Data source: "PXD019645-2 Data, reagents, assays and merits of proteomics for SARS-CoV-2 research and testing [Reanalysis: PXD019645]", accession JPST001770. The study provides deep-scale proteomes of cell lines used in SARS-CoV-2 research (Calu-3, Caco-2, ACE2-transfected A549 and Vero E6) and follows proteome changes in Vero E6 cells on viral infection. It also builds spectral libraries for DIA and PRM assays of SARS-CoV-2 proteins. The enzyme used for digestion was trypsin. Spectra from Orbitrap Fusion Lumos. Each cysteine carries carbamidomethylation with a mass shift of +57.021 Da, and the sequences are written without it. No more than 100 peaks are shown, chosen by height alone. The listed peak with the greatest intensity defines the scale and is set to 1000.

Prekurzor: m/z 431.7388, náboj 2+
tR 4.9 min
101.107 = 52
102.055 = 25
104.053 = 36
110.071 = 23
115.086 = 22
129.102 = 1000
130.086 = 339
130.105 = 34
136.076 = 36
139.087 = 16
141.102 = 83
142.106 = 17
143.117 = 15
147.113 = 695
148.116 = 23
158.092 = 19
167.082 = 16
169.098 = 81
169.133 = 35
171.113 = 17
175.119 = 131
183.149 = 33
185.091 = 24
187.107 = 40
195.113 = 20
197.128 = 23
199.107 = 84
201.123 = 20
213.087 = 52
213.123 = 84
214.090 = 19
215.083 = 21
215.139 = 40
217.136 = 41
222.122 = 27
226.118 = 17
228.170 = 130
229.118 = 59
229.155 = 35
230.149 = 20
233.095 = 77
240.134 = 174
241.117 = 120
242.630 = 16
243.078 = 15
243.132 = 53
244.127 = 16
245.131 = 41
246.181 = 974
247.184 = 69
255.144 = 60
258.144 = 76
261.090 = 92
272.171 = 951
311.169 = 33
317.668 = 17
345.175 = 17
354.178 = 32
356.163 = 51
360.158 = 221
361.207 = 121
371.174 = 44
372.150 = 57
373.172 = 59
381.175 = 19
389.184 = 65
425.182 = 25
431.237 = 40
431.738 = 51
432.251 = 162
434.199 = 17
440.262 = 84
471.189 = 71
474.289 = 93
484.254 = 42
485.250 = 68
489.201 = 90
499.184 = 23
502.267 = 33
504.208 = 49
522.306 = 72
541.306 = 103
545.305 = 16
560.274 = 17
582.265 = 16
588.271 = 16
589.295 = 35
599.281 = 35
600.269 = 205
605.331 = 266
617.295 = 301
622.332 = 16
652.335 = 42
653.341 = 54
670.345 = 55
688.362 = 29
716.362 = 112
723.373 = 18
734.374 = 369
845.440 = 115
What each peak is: 101.11 = a1; 102.06 = imm E; 104.05 = imm M; 129.10 = y1-H2O; 130.09 = y1-NH3; 130.11 = y1-H2O 13C; 147.11 = y1; 148.12 = y1 13C; 201.12 = int(LD-CO); 217.14 = int(ML-CO); 228.17 = y2-H2O; 229.12 = int(LD); 229.16 = y2-NH3; 230.15 = a2; 233.10 = int(EM-CO); 240.13 = b2-H2O; 241.12 = b2-NH3; 242.63 = b4-H2O^2; 243.08 = int(EM-H2O); 245.13 = int(ML); 246.18 = y2; 247.18 = y2 13C; 258.14 = b2; 261.09 = int(EM); 360.16 = int(MLD); 361.21 = y3; 371.17 = b3-H2O; 389.18 = b3; 431.74 = prec^2; 474.29 = y4; 484.25 = b4-H2O; 489.20 = int(EMLD); 502.27 = b4; 599.28 = b5-H2O; 600.27 = b5-NH3; 605.33 = y5; 617.30 = b5; 716.36 = b6; 734.37 = y6
Assignment: KEMLDVK (99%)
Mods: none; Elemental formula: C37H67N9O12S; Error: +0.1 ppm; Explained intensity: 64%; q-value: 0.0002; Precursor neutral mass: 861.463 Da; Order taken from the database: none